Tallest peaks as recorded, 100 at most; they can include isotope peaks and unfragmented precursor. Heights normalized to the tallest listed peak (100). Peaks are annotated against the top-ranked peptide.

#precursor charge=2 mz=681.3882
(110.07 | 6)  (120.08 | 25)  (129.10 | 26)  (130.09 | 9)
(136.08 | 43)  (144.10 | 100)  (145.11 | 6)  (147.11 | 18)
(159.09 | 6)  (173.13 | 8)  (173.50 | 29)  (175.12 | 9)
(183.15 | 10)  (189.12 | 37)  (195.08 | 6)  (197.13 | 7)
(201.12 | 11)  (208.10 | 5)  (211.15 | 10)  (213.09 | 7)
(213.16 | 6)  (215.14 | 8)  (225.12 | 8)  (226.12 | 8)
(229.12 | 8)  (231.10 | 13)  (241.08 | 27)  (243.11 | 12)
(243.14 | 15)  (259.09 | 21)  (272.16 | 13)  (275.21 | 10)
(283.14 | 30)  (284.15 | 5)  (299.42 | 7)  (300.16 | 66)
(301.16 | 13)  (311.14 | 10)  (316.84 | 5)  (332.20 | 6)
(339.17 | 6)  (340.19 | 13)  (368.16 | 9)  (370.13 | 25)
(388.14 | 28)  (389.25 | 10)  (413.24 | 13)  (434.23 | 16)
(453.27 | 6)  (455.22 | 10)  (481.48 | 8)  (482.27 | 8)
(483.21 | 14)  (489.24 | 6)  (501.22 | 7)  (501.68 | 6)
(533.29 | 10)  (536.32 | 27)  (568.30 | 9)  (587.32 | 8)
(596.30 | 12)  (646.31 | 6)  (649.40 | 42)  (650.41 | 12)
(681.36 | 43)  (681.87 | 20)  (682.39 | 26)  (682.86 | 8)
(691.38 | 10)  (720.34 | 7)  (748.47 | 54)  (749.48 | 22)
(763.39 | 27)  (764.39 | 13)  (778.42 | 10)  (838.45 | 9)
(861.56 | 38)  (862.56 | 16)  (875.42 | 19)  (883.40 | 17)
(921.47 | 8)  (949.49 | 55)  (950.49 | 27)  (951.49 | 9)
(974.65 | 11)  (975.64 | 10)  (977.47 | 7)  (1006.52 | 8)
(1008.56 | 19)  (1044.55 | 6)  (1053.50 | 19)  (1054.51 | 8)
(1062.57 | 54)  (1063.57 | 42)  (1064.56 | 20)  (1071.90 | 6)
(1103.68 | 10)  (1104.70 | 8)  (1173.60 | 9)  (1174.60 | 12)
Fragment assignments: 120.08 is imm(F), 129.10 is y1-H2O, 130.09 is y1-NH3, 147.11 is y1, 231.10 is a2, 241.08 is b2-H2O, 259.09 is b2, 275.21 is y2, 370.13 is b3-H2O, 388.14 is b3, 389.25 is y3, 483.21 is b4-H2O, 501.22 is b4, 536.32 is y4, 596.30 is b5-H2O, 649.40 is y5, 650.41 is y5 isotope, 748.47 is y6, 749.48 is y6 isotope, 861.56 is y7, 862.56 is y7 isotope, 974.65 is y8, 975.64 is y8 isotope, 1103.68 is y9
Proposed peptides:
1. EEELLVIFNKK [99%]
Modifications: none
Calculated monoisotopic mass: 1360.7602 Da
Intensity explained: 29%
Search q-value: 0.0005
Protein match: Cell growth-regulating nucleolar protein (LYAR, Q9NX58)
Protein's organism: Homo sapiens
Order not shown by the fragments: none

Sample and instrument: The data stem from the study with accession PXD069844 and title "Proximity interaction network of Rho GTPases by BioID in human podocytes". Sampled organism(s): Homo sapiens. The sample: material: immortalized podocytes, streptavidin pulldown; treatment: BioID bait Rac1; genotype: nucleotide-free mutant. enzyme=trypsin. Acquisition instrument: Orbitrap Fusion.